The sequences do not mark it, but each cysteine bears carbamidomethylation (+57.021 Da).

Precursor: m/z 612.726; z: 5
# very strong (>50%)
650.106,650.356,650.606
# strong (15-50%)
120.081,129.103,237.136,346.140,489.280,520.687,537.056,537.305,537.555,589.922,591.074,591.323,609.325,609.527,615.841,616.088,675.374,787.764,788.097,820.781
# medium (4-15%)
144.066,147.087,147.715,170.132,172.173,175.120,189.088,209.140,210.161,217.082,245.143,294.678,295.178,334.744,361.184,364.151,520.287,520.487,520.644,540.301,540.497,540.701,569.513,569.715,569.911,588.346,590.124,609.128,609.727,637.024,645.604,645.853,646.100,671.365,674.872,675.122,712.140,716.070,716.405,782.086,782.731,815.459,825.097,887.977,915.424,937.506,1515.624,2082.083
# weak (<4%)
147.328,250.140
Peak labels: 175.120 = y1 +R, 361.184 = y3 +AD, 489.280 = y4 +K, 245.143 = y4(2+), 588.346 = y5 +V, 294.678 = y5(2+), 787.764 = y22(3+), 820.781 = y23(3+) +V, 569.513 = y26(5+) +FVH, 217.082 = b2 +DT, 364.151 = b3 +F, 915.424 = b8, 346.140 = b3-18, 2082.083 = b19-17, 189.088 = a2, 609.128 = p-18(5+), 609.325 = p-17(5+), 120.081 = F immonium, 569.715 = y26(5+) iso1, 569.911 = y26(5+) iso2, 609.527 = p-17(5+) iso1, 609.727 = p-17(5+) iso2, 788.097 = y22(3+) iso1
ID: DTFVHVTDLSGRETIARVTGGMKVKADR - fairly confident, 90%
Molecular formula: C130H219N41O42S; Matched intensity: 29%; Bonds covered: 9 of 27; Taxon: Trichoplusia ni; Measured neutral mass: 3058.594 Da

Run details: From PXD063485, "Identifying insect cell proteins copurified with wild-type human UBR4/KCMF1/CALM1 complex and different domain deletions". Origin (species): Trichoplusia ni. Conditions of this sample: strain: High Five cells; material: purified recombinant human UBR4/KCMF1/CALM1 complex with copurified insect proteins; extract: HisTrap affinity and size-exclusion purification. Cleaved with Asp-N. Peptides were fragmented with HCD and the spectra were recorded on Orbitrap Exploris 480.